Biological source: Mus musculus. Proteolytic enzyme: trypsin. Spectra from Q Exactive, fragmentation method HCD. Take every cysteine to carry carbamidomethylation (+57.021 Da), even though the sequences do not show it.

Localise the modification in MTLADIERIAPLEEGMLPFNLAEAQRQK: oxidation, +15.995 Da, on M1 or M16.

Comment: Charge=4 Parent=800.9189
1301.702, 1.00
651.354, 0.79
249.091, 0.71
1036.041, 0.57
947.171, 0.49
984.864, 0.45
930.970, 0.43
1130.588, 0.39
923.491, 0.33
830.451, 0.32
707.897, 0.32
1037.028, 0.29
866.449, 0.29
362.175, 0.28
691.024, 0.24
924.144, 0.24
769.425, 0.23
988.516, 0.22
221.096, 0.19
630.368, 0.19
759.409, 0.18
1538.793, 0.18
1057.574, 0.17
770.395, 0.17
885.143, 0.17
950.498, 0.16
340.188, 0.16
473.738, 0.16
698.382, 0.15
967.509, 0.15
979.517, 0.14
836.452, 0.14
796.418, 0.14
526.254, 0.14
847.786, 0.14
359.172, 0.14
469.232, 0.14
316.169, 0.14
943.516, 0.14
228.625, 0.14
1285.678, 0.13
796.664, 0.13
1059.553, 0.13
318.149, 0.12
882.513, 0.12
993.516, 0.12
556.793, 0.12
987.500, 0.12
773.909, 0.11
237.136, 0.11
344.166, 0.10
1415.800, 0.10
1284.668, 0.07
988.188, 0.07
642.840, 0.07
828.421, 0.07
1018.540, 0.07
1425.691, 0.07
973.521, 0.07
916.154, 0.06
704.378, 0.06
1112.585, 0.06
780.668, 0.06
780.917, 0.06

Answer: M1 (M[Oxidation]TLADIERIAPLEEGMLPFNLAEAQRQK). The ion evidence from b_2+ at 249.091, y_25+++ at 947.171 and y_18++ at 1036.041 matches a modified M1 and not a modification on M16.

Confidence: almost certain, 99%
Marked peaks:
221.096: a_2+
249.091: b_2+
340.188: int(PLE)
344.166: b_3-H2O+
359.172: int(PFN)
362.175: b_3+
469.232: int(PLEE)
473.738: b_8++
526.254: int(PLEEG)
556.793: b_10-H2O++
630.368: y_5+
642.840: y_11-NH3++
651.354: y_11++
691.024: y_18+++
707.897: y_12++
759.409: y_6+
796.418: parent-H2O++++
796.664: parent-NH3++++
828.421: b_15++
830.451: y_7+
866.449: y_15++
885.143: y_23+++
923.491: y_24+++
930.970: y_16++
947.171: y_25+++
984.864: y_26+++
987.500: y_17++
1018.540: y_27+++
1036.041: y_18++
1057.574: y_9+
1059.553: b_9+
1112.585: b_10-H2O+
1130.588: b_10+
1284.668: y_11-NH3+
1301.702: y_11+